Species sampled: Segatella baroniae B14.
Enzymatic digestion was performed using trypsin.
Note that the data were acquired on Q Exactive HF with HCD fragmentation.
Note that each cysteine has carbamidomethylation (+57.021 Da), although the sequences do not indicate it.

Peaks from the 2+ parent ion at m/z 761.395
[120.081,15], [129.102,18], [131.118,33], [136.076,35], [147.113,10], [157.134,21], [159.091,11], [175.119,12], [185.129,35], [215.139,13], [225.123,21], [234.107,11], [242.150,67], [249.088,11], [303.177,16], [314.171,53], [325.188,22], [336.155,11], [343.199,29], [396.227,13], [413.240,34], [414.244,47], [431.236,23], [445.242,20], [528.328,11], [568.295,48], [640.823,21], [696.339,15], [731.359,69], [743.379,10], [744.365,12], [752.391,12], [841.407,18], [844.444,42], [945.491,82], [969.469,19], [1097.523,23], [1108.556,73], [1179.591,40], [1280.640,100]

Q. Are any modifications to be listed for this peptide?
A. No, nothing to report.

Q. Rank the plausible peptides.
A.
  LQTAYTLYHQAGR [99%]

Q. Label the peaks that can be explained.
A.
y11: 1280.640
y8: 945.491
y9: 1108.556
y6: 731.359
b2: 242.150
y5: 568.295
y7: 844.444
y10: 1179.591
imm. Y: 136.076
b3: 343.199
y4: 431.236
b3-18: 325.188
b2-17: 225.123
y11(2+): 640.823
y3: 303.177
y12-17(2+): 696.339
b4-18: 396.227
TL internal: 215.139
y1: 175.119
prec-18(2+): 752.391
TAY internal: 336.155

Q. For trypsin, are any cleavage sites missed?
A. The peptide contains none.

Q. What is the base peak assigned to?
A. What appears at m/z 1280.640 is y11, namely the last 11 residues (TAYTLYHQAGR), charge 1+.

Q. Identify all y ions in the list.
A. y1, y3, y4, y5, y6, y7, y8, y9, y10 and y11.